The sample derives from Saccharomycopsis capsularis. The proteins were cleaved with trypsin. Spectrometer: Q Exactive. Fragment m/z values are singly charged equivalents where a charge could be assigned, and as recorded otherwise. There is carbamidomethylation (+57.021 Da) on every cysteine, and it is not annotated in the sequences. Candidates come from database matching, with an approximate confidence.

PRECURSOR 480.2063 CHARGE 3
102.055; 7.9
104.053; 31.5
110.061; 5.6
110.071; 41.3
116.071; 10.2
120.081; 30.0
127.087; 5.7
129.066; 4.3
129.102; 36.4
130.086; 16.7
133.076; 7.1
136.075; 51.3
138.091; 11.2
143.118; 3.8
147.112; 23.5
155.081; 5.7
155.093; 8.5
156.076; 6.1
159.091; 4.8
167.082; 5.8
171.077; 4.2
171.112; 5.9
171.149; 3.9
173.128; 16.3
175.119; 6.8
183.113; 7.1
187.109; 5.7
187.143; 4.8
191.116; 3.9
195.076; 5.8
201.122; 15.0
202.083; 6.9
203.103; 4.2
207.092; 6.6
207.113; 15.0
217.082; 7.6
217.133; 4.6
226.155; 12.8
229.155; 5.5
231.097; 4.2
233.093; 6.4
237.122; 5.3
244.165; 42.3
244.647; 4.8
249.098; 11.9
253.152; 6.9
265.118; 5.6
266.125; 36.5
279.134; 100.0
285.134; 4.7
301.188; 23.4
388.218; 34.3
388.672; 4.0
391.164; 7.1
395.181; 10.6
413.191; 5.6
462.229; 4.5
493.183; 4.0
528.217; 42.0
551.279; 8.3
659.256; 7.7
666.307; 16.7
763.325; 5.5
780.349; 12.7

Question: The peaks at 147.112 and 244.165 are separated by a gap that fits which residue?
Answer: The spacing comes out at 97.053. That corresponds to proline (P), residue mass 97.053.

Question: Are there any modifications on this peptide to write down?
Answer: No, none to report.

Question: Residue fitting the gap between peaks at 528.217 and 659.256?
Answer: The interval measures 131.039 and matches methionine (M), residue mass 131.040.

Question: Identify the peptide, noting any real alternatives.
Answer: HQFDMNDYSGPK [99%]

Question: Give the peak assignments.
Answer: 104.053: imm(M), 110.071: imm(H), 120.081: imm(F), 127.087: internal GP-28, 129.102: y1-18, 130.086: y1-17, 136.075: imm(Y), 147.112: y1, 155.081: internal GP, 226.155: y2-18, 244.165: y2, 249.098: b2-17, 266.125: b2, 301.188: y3, 388.218: y4, 395.181: b3-18, 413.191: b3, 528.217: b4, 551.279: y5, 659.256: b5, 666.307: y6, 763.325: y7-17, 780.349: y7

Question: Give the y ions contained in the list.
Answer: y1, y2, y3, y4, y5, y6 and y7.

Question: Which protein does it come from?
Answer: Rab family GTPase (DASC09_030390, A0AAV5QMN9, Saccharomycopsis crataegensis), residues 184 to 195.

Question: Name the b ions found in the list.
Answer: b2, b3, b4 and b5.